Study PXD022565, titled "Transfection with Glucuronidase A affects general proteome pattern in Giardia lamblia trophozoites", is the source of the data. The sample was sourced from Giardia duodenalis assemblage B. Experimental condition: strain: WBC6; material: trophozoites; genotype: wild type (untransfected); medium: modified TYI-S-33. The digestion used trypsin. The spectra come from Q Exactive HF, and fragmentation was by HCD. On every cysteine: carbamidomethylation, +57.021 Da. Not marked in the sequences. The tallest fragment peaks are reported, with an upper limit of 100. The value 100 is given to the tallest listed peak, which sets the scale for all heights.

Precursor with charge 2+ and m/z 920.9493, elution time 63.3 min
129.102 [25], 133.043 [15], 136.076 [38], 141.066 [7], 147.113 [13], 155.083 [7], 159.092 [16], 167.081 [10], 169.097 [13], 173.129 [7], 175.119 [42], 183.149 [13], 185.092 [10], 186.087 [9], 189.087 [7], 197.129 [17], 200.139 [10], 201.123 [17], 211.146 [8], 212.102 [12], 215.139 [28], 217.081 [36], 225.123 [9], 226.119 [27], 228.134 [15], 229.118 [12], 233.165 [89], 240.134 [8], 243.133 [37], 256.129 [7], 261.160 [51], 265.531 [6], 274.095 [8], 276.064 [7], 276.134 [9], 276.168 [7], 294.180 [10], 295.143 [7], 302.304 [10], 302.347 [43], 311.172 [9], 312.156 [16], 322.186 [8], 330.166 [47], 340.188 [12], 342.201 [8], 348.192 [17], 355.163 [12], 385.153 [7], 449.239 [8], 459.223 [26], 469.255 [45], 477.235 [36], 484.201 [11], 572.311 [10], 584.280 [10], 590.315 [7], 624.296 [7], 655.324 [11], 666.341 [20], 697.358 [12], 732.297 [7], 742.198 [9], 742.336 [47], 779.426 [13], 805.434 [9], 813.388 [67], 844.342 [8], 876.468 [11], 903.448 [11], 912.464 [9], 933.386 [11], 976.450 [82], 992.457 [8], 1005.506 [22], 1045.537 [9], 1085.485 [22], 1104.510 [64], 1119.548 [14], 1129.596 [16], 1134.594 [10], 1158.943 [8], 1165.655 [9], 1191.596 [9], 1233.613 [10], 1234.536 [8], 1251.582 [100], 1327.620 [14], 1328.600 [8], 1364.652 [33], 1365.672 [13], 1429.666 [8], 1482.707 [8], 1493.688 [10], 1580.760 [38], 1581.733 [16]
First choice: FISELFQYASADFFR
Estimated probability: 0.99
Other candidates: none
Monoisotopic mass: 1839.8832 Da; Bond coverage: 12 of 14; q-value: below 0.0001; Measured neutral mass: 1839.884 Da; Order not fixed by the main ion series: F1-I2, A9-S10
Fragment matches:
- 1251.582: y10
- 233.165: a2
- 976.450: y8
- 813.388: y7
- 1104.510: y9
- 261.160: b2
- 330.166: int(ISE)
- 469.255: y3
- 175.119: y1
- 136.076: imm(Y)
- 1580.760: y13
- 243.133: int(EL)
- 477.235: b4
- 217.081: int(SE)
- 1364.652: y11
- 215.139: int(EL-CO)
- 459.223: b4-H2O
- 348.192: b3
- 201.123: int(IS)
- 312.156: int(ISE-H2O)
- 655.324: y5
- 572.311: b5-H2O
- 1493.688: y12
- 584.280: y4
- 276.134: int(FQ)
- 225.123: int(EL-H2O)
- 322.186: y2
- 1234.536: y10-NH3
- 449.239: a4
- 189.087: int(SE-CO)
- 173.129: int(IS-CO)
- 590.315: b5
- 295.143: int(FF)